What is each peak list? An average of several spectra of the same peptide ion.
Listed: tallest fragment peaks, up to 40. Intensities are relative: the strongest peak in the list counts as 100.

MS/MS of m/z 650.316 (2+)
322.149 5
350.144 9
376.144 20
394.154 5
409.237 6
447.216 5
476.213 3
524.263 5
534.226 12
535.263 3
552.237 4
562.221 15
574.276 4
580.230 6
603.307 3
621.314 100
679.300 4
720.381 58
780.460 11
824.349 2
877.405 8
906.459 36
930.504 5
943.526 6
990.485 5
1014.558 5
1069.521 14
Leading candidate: ETYWVPDYVK
Probability: 99%
Calculated mass: 1298.6183 Da | Share of listed intensity explained: 81% | Bonds covered: 6 of 9
Fragment matches: y3 409.24; y4 524.26; y5 621.31; y6 720.38; y7 906.46; y8 1069.52; y8^2 535.26; b3 394.15; b4 580.23; b5 679.30; y5-H2O 603.31; b3-H2O 376.14; b4-H2O 562.22; a4 552.24; int. YW-CO 322.15; int. YW 350.14

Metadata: Species sampled: Zea mays. Precursor fragmentation: CID.